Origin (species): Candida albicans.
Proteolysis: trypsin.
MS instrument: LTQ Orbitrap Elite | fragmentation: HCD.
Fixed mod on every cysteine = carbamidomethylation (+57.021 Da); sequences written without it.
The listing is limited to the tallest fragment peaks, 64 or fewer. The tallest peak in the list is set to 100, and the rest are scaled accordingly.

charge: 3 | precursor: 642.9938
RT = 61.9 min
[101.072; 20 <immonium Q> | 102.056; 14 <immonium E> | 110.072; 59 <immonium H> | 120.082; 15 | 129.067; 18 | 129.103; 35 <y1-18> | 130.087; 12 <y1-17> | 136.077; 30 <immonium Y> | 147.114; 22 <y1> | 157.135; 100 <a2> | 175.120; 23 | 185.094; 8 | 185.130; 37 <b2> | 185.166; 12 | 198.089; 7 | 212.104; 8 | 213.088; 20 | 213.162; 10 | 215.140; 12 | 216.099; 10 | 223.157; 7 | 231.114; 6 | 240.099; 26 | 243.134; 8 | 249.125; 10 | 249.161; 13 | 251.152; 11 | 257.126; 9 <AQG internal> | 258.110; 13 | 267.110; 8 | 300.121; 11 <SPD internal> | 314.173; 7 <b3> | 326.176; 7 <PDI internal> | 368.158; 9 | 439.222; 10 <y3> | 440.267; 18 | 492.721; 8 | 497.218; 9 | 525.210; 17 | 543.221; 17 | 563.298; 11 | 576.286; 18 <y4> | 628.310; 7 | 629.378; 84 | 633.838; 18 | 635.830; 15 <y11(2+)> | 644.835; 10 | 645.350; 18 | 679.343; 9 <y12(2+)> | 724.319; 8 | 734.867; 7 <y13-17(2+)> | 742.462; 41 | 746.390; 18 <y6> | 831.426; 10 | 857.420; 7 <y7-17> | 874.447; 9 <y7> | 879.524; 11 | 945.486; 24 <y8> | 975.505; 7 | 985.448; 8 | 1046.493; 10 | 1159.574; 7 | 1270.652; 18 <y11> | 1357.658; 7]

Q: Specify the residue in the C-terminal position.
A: K, lysine.

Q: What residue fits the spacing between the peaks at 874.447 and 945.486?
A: The distance between the peaks is 71.039, which fits the residue mass of alanine (A), 71.037.

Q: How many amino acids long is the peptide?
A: 17 residues.

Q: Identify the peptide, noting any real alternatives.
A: AIEQQSPDIAQGLHYEK
Probability: 0.99
Competing matches: nothing close